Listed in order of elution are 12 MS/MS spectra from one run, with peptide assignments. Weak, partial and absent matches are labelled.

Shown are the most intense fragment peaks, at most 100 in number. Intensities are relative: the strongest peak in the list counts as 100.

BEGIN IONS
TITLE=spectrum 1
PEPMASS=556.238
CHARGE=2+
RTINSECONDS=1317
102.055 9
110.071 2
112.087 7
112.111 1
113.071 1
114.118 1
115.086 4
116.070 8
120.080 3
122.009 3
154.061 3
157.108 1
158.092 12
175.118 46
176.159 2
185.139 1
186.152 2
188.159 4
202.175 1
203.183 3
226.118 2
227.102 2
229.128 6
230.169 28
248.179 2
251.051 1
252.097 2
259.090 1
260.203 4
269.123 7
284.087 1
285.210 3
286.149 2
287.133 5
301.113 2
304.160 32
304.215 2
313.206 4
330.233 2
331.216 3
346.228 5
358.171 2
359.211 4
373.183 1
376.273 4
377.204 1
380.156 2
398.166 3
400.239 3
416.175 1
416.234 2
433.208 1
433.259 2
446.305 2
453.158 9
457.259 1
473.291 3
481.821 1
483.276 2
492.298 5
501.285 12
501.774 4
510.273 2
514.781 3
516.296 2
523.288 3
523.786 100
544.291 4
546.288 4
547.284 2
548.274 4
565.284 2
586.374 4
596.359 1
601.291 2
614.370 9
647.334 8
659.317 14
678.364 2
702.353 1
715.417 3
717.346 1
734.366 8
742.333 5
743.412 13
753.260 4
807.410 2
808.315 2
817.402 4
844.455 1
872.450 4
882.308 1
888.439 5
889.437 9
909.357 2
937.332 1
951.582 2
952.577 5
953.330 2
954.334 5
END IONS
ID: [+229.1629]-EGQDC[+45.9877]ER
Confidence: moderate
Explained peaks:
* 102.055 = imm(E)
* 112.087 = imm(R-NH3)
* 157.108 = y1-H2O
* 158.092 = y1-NH3
* 175.118 = y1
* 230.169 = tag ion
* 286.149 = y2-H2O
* 287.133 = y2-NH3
* 301.113 = int. GQD
* 304.160 = y2
* 331.216 = a1
* 359.211 = b1
* 416.234 = b2
* 453.158 = y3
* 516.296 = a3
* 544.291 = b3
* 659.317 = b4
* 753.260 = y6
* 808.315 = b5
Probable second peptide in the scan: (+229.16)-M(+15.99)STIEER [z=2] - y4 546.288, b3 565.284, y5 647.334, b4 678.364, y6 734.366, b5 807.410

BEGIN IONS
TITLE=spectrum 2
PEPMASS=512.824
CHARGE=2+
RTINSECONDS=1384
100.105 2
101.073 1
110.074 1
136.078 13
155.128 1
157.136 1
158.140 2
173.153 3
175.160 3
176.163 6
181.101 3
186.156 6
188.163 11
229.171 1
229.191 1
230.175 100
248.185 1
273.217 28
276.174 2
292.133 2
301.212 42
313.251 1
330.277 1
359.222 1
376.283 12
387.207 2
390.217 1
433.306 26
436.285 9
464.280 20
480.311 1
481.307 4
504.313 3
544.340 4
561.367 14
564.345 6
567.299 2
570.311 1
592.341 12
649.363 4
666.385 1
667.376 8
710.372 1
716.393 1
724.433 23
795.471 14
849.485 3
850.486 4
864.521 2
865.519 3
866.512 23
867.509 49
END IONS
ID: unknown

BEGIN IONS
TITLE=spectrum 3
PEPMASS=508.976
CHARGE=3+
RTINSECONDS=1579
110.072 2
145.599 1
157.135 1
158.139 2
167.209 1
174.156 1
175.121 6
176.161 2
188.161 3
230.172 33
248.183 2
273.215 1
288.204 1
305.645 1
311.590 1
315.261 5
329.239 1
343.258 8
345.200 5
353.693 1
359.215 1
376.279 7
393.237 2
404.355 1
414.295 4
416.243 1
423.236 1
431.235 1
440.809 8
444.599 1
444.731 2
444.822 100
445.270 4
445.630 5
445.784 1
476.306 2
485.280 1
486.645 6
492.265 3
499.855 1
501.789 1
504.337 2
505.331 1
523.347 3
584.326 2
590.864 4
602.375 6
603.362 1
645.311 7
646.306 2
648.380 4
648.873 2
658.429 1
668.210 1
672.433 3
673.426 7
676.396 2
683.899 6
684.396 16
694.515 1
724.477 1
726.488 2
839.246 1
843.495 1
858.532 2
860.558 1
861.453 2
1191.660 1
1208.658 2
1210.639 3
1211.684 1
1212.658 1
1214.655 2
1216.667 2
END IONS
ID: (+229.16)-DANDK(+229.16)FK(+229.16)
Confidence: low
Explained peaks:
* 230.172 = tag ion
* 345.200 = b1
* 376.279 = y1
* 416.243 = b2
* 440.809 = y3^2+
* 501.789 = b5^2+
* 523.347 = y2
* 590.864 = y6^2+
* 645.311 = b4

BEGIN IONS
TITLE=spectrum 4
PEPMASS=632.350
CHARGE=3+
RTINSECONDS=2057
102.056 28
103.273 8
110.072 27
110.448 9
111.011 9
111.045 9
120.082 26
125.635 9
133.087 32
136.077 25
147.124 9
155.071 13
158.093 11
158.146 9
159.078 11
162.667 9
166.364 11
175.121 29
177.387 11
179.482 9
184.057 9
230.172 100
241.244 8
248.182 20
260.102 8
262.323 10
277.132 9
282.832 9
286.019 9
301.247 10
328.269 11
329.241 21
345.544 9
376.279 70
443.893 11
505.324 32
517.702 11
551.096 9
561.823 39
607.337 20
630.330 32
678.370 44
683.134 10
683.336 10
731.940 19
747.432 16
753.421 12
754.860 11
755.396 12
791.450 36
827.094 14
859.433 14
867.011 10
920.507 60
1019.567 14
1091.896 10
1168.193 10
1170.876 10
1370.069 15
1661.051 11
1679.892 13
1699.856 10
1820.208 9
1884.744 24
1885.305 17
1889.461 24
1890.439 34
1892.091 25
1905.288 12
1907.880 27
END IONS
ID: (+229.16)-VYDALEVENGAEK(+229.16)
Confidence: very high
Chemical formula: C78[13C]8H137N17[15N]2O28
Explained peaks:
* 102.056 = imm(E)
* 136.077 = imm(Y)
* 230.172 = tag ion
* 301.247 = a1
* 329.241 = b1
* 376.279 = y1
* 505.324 = y2
* 607.337 = b3
* 678.370 = b4
* 747.432 = y5
* 791.450 = b5
* 859.433 = y6-NH3
* 920.507 = b6
* 1019.567 = b7

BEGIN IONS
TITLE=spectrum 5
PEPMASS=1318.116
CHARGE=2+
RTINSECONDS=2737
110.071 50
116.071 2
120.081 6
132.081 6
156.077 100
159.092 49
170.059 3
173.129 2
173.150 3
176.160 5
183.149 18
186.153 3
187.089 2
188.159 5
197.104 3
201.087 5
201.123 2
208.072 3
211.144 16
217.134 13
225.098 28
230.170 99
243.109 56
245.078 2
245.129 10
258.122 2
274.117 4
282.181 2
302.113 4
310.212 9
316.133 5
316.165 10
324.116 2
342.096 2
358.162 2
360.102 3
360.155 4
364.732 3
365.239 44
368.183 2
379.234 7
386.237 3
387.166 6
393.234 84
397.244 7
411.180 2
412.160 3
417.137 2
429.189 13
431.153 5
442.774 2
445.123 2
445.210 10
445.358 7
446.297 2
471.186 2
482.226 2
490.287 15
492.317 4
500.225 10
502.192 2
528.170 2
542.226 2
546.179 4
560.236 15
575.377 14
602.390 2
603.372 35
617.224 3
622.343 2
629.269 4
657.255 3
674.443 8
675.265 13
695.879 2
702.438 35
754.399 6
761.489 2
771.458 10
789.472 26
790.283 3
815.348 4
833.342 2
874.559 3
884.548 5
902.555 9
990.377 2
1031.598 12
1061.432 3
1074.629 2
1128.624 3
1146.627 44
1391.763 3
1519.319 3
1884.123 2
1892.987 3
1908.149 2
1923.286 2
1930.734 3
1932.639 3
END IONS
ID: unassigned

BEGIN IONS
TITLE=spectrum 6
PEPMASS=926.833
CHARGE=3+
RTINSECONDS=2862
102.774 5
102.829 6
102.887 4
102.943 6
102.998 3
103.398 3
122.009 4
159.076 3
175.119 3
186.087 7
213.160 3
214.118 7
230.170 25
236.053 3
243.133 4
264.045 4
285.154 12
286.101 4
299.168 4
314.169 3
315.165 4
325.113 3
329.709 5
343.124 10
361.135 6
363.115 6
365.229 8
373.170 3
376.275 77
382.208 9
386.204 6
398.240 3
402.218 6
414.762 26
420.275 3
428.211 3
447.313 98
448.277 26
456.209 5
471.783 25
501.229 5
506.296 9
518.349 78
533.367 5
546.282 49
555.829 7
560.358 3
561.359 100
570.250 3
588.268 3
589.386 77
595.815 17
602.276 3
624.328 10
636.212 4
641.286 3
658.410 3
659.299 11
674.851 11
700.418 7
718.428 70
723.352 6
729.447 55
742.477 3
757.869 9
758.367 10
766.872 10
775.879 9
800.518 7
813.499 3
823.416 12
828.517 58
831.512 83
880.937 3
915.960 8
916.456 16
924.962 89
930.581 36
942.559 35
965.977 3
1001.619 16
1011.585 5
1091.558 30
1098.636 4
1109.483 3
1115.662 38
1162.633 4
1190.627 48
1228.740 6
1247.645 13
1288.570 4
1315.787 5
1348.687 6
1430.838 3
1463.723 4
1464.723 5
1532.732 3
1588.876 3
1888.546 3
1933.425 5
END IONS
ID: [+229.1629]-FALPAVNC[+45.9877]VGTDSINAVLEAAAK[+229.1629]
Confidence: high
Explained peaks:
* 159.076 = int. GT
* 186.087 = int. NA
* 213.160 = int. VL
* 214.118 = int. VN
* 230.170 = tag ion
* 236.053 = int. NC[+45.9877]-CO
* 243.133 = int. LE
* 264.045 = int. NC[+45.9877]
* 285.154 = int. AVN
* 299.168 = int. INA
* 314.169 = int. LEA
* 315.165 = int. SIN
* 361.135 = int. GTDS
* 363.115 = int. VNC[+45.9877]
* 373.170 = int. VGTD
* 376.275 = y1
* 382.208 = int. PAVN
* 386.204 = int. SINA
* 398.240 = int. INAV
* 447.313 = y2
* 448.277 = b2
* 518.349 = y3
* 533.367 = a3
* 561.359 = b3
* 589.386 = y4
* 658.410 = b4
* 700.418 = y5-H2O
* 718.428 = y5
* 729.447 = b5
* 800.518 = a6
* 813.499 = y6-H2O
* 828.517 = b6
* 831.512 = y6
* 930.581 = y7
* 942.559 = b7
* 1001.619 = y8
* 1091.558 = b8
* 1098.636 = y9-NH3
* 1115.662 = y9
* 1162.633 = a9
* 1190.627 = b9
* 1228.740 = y10
* 1247.645 = b10
* 1315.787 = y11
* 1348.687 = b11
* 1463.723 = b12
* 1464.723 = b12 isotope
* 1532.732 = b13-H2O
* 1588.876 = y14

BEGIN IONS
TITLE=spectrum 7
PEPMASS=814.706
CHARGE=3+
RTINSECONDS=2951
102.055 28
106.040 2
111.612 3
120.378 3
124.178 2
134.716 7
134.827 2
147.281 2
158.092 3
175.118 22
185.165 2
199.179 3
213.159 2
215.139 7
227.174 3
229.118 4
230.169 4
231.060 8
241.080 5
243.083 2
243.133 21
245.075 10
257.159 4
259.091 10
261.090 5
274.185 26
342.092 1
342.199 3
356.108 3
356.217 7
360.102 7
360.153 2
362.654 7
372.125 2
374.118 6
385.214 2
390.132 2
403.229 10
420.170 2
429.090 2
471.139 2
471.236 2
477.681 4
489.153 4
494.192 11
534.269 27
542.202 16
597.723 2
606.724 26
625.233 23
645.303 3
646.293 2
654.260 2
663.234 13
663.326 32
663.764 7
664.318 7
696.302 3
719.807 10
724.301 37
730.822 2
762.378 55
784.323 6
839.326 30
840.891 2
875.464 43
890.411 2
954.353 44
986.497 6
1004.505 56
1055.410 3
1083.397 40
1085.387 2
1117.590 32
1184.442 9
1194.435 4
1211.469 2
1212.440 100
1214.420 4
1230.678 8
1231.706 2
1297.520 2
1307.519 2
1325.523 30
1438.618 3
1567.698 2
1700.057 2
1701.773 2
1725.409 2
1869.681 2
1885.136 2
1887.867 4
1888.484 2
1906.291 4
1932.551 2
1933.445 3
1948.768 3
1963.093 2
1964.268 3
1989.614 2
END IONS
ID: [+229.1629]-C[+45.9877]DMVDDEELLELVEMEVR
Confidence: high
Explained peaks:
* 102.055 = imm(E)
* 158.092 = y1-NH3
* 175.118 = y1
* 185.165 = int. LV-CO
* 199.179 = int. LL-CO
* 213.159 = int. LV
* 215.139 = int. EL-CO
* 227.174 = int. LL
* 229.118 = int. VE
* 230.169 = tag ion
* 231.060 = int. DD
* 241.080 = int. EE-H2O
* 243.133 = int. EL
* 245.075 = int. DE
* 257.159 = y2-NH3
* 259.091 = int. EE
* 261.090 = int. EM
* 274.185 = y2
* 342.092 = int. DDE-H2O
* 342.199 = int. ELV
* 356.108 = int. DEE-H2O
* 356.217 = int. ELL
* 360.102 = int. DDE
* 374.118 = int. DEE
* 385.214 = y3-H2O
* 390.132 = int. EME
* 403.229 = y3
* 494.192 = b2
* 534.269 = y4
* 625.233 = b3
* 645.303 = y5-H2O
* 696.302 = a4
* 724.301 = b4
* 762.378 = y6
* 839.326 = b5
* 875.464 = y7
* 954.353 = b6
* 986.497 = y8-H2O
* 1004.505 = y8
* 1083.397 = b7
* 1117.590 = y9
* 1184.442 = a8
* 1194.435 = b8-H2O
* 1212.440 = b8
* 1230.678 = y10
* 1297.520 = a9
* 1307.519 = b9-H2O
* 1325.523 = b9
* 1438.618 = b10
* 1701.773 = y14-NH3

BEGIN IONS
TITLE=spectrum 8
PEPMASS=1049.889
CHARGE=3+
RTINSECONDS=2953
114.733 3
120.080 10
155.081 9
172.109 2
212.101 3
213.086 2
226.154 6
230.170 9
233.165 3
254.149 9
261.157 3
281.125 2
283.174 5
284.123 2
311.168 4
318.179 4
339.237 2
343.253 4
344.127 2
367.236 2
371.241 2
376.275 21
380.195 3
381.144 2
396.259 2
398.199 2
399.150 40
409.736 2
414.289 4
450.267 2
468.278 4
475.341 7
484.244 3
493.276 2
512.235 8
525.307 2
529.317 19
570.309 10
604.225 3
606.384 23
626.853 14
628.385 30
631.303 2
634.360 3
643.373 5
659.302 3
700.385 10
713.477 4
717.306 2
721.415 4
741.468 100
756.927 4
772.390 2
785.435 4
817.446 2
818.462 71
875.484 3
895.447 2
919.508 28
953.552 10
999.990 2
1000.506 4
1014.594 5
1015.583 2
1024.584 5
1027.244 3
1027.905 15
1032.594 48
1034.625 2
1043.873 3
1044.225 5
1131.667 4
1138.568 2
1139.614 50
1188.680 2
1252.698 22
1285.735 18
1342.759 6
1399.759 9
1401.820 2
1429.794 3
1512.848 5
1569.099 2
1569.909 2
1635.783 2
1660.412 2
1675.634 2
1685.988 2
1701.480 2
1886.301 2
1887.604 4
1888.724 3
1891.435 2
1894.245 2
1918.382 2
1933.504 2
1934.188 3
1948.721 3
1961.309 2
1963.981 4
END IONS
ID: [+229.1629]-LADVIPDADIFLGC[+45.9877]SGPGVLTPDMVK[+229.1629]
Confidence: high
Explained peaks:
* 120.080 = imm(F)
* 155.081 = int. GP
* 212.101 = int. GPG
* 213.086 = int. PD
* 230.170 = tag ion
* 233.165 = int. IF-CO
* 254.149 = int. PGV
* 261.157 = int. IF
* 284.123 = int. PDA
* 318.179 = int. FLG
* 343.253 = b1
* 344.127 = int. PDM
* 367.236 = int. PGVL
* 376.275 = y1
* 399.150 = int. PDAD
* 409.736 = y5^2+
* 414.289 = b2
* 468.278 = int. PGVLT
* 475.341 = y2
* 512.235 = int. PDADI
* 529.317 = b3
* 606.384 = y3
* 628.385 = b4
* 634.360 = y10-H2O^2+
* 643.373 = y10^2+
* 659.302 = int. PDADIF
* 713.477 = a5
* 721.415 = y4
* 741.468 = b5
* 818.462 = y5
* 919.508 = y6
* 953.552 = b7
* 1014.594 = y7-H2O
* 1024.584 = b8
* 1032.594 = y7
* 1043.873 = parent-H2O^3+
* 1131.667 = y8
* 1139.614 = b9
* 1188.680 = y9
* 1252.698 = b10
* 1285.735 = y10
* 1342.759 = y11
* 1399.759 = b11
* 1429.794 = y12
* 1512.848 = b12

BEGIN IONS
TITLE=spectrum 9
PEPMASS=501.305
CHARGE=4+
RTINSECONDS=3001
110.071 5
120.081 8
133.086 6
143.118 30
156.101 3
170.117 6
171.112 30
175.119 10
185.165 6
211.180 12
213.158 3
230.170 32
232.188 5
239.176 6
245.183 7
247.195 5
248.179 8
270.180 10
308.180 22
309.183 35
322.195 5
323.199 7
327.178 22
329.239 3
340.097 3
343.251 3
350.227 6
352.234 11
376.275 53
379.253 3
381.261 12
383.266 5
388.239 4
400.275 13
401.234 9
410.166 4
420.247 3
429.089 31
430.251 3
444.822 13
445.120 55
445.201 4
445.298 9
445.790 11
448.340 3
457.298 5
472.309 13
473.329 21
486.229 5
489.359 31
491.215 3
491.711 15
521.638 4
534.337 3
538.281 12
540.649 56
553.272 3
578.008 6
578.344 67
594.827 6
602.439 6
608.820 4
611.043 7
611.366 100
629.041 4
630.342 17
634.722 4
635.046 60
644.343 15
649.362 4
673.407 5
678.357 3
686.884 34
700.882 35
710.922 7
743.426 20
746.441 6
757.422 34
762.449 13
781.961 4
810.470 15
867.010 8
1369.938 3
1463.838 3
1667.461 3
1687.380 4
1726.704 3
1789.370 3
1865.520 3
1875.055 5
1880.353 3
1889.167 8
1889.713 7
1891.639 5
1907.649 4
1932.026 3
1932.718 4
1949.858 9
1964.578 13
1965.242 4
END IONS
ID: no confident match

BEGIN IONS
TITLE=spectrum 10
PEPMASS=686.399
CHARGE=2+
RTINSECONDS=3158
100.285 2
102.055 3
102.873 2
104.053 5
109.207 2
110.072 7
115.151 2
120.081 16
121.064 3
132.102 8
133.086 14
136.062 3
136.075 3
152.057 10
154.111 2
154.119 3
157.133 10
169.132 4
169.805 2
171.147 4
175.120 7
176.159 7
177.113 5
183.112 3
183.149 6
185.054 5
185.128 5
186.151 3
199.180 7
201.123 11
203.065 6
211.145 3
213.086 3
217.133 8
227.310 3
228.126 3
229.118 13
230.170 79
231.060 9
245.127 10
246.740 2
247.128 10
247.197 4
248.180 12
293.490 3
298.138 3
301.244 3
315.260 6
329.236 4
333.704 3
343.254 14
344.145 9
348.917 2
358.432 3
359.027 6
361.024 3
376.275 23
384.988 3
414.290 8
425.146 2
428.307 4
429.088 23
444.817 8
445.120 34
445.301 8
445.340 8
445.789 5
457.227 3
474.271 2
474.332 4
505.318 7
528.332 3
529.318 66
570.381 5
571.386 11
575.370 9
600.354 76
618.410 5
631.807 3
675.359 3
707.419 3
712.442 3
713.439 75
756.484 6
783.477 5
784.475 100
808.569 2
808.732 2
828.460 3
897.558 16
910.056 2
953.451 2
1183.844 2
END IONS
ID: (+229.16)-LADALAILDDL
Confidence: high
Chemical formula: C59[13C]4H107N12[15N]O20
Explained peaks:
* 132.102 = y1
* 157.133 = int. AL-CO
* 185.128 = int. AL
* 203.065 = int. DD-CO
* 229.118 = y2-H2O
* 230.170 = tag ion
* 231.060 = int. DD
* 247.128 = y2
* 315.260 = a1
* 343.254 = b1
* 344.145 = y3-H2O
* 414.290 = b2
* 457.227 = y4-H2O
* 529.318 = b3
* 600.354 = b4
* 713.439 = b5
* 756.484 = a6
* 784.475 = b6
* 897.558 = b7

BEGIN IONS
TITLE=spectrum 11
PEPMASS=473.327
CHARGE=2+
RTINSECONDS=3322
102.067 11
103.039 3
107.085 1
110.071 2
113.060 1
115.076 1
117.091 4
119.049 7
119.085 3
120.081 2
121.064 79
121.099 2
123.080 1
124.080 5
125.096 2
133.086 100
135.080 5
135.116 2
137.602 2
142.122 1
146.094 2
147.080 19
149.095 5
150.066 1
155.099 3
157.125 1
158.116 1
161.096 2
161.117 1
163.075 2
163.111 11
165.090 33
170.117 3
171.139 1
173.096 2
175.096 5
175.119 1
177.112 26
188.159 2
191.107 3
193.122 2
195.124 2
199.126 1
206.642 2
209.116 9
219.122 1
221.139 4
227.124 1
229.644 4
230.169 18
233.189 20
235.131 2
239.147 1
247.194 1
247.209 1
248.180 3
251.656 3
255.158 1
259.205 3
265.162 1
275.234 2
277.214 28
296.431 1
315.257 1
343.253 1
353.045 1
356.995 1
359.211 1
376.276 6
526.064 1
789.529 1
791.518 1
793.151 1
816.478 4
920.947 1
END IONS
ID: not identified

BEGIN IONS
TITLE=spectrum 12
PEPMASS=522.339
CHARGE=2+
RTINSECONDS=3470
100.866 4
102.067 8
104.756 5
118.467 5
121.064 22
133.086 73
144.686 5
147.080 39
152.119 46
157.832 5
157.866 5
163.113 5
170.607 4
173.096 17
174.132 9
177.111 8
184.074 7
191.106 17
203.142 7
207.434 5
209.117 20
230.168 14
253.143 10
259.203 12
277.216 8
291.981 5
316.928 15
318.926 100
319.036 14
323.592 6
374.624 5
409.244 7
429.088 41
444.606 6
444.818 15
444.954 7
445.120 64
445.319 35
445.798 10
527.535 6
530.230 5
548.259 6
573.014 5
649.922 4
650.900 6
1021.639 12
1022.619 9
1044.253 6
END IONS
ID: none found

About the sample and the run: The digest was prepared with trypsin. Fragmentation type: HCD.